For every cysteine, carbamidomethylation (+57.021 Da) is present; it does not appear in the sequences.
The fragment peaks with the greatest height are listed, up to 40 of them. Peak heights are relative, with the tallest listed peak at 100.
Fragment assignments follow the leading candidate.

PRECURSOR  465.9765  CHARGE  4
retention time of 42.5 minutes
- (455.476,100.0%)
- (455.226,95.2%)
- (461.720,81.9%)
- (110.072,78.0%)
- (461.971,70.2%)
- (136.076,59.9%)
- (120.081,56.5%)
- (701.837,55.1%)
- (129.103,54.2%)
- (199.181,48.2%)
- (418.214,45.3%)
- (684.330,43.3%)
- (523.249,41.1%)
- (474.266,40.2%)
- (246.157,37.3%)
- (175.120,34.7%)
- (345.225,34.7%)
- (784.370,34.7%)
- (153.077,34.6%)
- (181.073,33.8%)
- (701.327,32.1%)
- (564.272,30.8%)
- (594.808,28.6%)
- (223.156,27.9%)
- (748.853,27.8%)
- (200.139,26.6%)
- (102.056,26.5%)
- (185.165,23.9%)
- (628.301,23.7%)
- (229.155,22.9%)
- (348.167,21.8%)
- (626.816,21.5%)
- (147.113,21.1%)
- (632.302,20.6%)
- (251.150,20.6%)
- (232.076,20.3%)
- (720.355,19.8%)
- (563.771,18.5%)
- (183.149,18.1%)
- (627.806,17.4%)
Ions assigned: 175.12 -> y1, 246.16 -> y2, 345.23 -> y3, 474.27 -> y4, 626.82 -> y10++, 418.21 -> y10+++, 684.33 -> y11++, 748.85 -> y12++, 784.37 -> y13++, 523.25 -> y13+++, 181.07 -> b1, 153.08 -> a1, 461.72 -> prec-NH3++++, 102.06 -> imm E, 110.07 -> imm H, 136.08 -> imm Y, 461.97 -> prec-NH3++++ 13C
Plausible peptides:
  (carb)-HIAEDSDRKYEEVAR - 85%
  other - 15%
Formula: C77H121N25O29 | Mass error: +0.4 ppm | Bonds covered: 9 of 14 | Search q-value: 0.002 | Protein: Tropomyosin beta chain (Tpm2, P58774) | Observed mass: 1859.877 Da | Residues the ladder does not order: S6-E11

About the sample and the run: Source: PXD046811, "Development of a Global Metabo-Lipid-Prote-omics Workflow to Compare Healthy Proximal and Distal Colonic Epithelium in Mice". Organism of origin: Mus musculus. Sample conditions: genotype: wild type; health: healthy. Digested with trypsin. Instrument used: Q Exactive HF-X. Fragmentation used: HCD.